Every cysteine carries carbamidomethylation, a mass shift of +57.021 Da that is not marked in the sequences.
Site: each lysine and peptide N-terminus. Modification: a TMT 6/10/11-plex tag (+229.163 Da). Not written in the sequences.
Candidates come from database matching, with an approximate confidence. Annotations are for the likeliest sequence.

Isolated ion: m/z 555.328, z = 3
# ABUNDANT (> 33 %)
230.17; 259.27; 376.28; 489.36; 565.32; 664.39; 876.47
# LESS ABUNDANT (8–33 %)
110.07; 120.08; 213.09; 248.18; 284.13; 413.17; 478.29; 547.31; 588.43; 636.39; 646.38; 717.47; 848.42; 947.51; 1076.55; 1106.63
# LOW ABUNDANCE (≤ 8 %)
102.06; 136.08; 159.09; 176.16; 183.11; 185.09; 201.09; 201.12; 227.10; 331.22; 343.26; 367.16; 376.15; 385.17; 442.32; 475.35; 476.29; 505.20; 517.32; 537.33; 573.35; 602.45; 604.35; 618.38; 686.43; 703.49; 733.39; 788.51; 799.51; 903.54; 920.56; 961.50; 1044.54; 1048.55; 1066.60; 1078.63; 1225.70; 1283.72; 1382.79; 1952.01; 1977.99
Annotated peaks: {"imm(E)": 102.06, "imm(F)": 120.08, "int. PD-CO": 185.09, "int. AE": 201.09, "int. PD": 213.09, "intact tag": 230.17, "int. PDA": 284.13, "b1+": 331.22, "y1+": 376.28, "int. PDAE": 413.17, "b2+": 478.29, "y2+": 489.36, "a3+": 537.33, "b3-H2O+": 547.31, "b3+": 565.32, "y3+": 588.43, "a4+": 636.39, "b4-H2O+": 646.38, "b4+": 664.39, "y4+": 717.47, "y5+": 788.51, "b6+": 876.47, "y6+": 903.54, "b7+": 947.51, "a8+": 1048.55, "b8+": 1076.55}
Interpretation: TFSVPDAEVLK, 99%
Bonds covered: 10 of 10
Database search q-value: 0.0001
Protein match: Regulatory protein RapC (rapC, P94415)
Organism: Bacillus subtilis
Observed mass: 1662.962 Da
Probably mixed in: SSISEDLTIIK (3+, m/z 555.33): b3+ 517.32, y3+ 602.45, b4+ 604.35, y4+ 703.49, b5+ 733.39, b6+ 848.42

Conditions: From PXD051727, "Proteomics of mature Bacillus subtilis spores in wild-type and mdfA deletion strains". Species of origin: Bacillus subtilis PY79. Recorded for this sample: strain: PY79; material: mature spores; extract: high pH reversed-phase peptide fraction; fraction: 4. Digestion of the proteins employed trypsin. Measured on Orbitrap Fusion.